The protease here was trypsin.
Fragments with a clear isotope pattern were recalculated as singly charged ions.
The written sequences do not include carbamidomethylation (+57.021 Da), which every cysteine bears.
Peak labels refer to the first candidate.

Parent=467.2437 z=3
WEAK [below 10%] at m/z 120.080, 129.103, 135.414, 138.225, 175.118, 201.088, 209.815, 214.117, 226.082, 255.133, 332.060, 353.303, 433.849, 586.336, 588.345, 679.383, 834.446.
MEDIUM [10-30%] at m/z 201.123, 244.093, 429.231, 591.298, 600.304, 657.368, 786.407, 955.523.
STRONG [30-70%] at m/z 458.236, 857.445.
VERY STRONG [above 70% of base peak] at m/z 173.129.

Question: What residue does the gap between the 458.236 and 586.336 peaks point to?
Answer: The gap equals 128.100 and corresponds to lysine (K), which has a residue mass of 128.095.

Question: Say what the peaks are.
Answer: 175.118 is y1, 458.236 is y4, 586.336 is y5, 657.368 is y6, 786.407 is y7, 857.445 is y8, 429.231 is y8++, 600.304 is y11++, 201.123 is b2, 591.298 is y11-H2O++, 173.129 is a2, 201.088 is int AE, 214.117 is int NV, 226.082 is int EN-H2O, 244.093 is int EN

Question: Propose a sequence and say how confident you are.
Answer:
* SLENVAEAKPGER (confidence 0.99)

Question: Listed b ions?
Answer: b2.

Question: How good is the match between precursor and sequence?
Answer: Compared with the calculated m/z (467.2440), the error amounts to -0.7 ppm.

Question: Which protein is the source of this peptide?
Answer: Guanylate cyclase (LOC113504622, A0A7E5WPZ2, Trichoplusia ni), residues 1302 to 1314.